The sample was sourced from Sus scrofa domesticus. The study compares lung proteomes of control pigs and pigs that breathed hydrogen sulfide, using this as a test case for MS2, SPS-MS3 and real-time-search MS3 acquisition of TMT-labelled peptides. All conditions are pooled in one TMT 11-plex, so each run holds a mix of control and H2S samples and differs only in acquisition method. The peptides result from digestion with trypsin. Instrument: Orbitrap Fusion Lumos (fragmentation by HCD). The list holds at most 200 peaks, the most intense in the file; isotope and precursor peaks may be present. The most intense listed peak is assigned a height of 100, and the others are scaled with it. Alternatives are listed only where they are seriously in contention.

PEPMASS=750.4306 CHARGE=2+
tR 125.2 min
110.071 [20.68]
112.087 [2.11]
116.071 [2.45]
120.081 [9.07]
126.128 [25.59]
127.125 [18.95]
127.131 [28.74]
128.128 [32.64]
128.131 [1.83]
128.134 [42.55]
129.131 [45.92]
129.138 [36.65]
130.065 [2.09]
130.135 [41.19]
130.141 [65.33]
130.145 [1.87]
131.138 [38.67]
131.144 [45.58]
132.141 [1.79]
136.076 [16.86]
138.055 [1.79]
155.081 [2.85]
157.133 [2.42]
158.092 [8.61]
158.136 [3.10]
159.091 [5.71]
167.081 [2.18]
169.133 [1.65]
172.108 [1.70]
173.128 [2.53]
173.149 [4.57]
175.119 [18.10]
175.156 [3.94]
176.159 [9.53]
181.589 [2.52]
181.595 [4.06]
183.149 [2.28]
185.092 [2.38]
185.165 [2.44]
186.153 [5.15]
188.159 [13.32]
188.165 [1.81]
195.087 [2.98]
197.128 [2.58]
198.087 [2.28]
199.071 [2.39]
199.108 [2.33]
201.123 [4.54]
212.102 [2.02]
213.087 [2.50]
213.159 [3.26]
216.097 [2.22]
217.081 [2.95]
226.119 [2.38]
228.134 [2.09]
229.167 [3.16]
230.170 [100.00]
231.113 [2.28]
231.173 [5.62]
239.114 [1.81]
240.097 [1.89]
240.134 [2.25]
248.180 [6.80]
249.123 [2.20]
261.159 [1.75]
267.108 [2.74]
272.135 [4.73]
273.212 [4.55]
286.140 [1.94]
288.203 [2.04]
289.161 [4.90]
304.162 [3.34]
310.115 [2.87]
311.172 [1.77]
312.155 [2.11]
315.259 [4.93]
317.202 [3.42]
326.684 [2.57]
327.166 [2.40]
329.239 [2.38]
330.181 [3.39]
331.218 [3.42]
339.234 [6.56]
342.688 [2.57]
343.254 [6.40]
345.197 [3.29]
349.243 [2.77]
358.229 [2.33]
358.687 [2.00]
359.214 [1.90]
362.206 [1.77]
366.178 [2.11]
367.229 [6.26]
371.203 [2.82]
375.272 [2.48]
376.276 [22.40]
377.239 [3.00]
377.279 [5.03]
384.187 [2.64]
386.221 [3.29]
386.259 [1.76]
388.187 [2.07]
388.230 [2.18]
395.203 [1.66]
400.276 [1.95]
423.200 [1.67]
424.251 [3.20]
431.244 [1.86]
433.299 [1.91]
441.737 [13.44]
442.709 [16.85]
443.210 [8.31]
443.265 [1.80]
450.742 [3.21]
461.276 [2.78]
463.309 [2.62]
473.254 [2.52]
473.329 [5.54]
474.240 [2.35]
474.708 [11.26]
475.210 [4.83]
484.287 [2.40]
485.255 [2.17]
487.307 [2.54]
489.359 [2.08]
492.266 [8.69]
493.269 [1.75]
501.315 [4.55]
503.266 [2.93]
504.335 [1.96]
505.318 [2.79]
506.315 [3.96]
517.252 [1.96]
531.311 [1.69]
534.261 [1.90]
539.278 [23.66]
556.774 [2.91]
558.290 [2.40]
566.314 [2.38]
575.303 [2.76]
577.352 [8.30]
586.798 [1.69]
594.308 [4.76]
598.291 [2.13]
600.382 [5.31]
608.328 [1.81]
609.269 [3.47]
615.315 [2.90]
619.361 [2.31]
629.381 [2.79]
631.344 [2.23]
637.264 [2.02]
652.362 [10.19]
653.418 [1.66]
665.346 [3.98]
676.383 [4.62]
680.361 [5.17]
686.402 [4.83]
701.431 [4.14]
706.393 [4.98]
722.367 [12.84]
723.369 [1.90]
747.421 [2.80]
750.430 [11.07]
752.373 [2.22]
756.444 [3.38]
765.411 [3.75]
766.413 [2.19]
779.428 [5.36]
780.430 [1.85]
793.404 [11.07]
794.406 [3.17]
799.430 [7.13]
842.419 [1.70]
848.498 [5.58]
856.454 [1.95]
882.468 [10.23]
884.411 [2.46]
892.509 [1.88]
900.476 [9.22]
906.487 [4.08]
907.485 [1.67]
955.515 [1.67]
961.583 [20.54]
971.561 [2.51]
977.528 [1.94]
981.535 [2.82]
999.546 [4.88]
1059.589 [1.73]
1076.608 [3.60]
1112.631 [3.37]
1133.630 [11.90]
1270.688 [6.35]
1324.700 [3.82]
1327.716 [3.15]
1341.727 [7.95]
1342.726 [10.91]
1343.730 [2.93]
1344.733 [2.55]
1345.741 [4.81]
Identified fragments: 110.071 [imm H], 112.087 [imm R-NH3], 120.081 [imm F], 126.128 [reporter], 127.125 [reporter], 127.131 [reporter], 128.128 [reporter], 128.131 [reporter], 128.134 [reporter], 129.131 [reporter], 129.138 [reporter], 130.135 [reporter], 130.141 [reporter], 130.145 [reporter], 131.138 [reporter], 131.144 [reporter], 132.141 [reporter isotope], 158.092 [y1-NH3], 175.119 [y1], 230.170 [tag ion], 231.173 [tag ion isotope], 272.135 [y3-NH3], 286.140 [internal GDI], 289.161 [y3], 339.234 [a1], 362.206 [internal IFT], 367.229 [b1], 371.203 [y4-NH3], 388.230 [y4], 424.251 [b2], 441.737 [b6-H2O(2+)], 450.742 [b6(2+)], 461.276 [internal IFTV], 484.287 [y5-NH3], 501.315 [y5], 539.278 [b3], 600.382 [y6], 652.362 [b4], 701.431 [y7], 750.430 [parent(2+)], 799.430 [b5], 848.498 [y8], 882.468 [b6-H2O], 900.476 [b6], 961.583 [y9], 981.535 [b7-H2O], 999.546 [b7], 1059.589 [y10-NH3], 1076.608 [y10], 1112.631 [b8], 1133.630 [y11]
Leading candidate: [+229.1629]-HGDIFTVLVGGR
Estimated probability: 99%
Competing matches: -
Mods: a TMT 6/10/11-plex tag on the N-terminus; Chemical formula: C65[13C]4H111N18[15N]O18; Matched intensity: 59%; Cleavages seen: 10 of 11; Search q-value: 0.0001; Measured neutral mass: 1498.847 Da; Order not fixed by the main ion series: none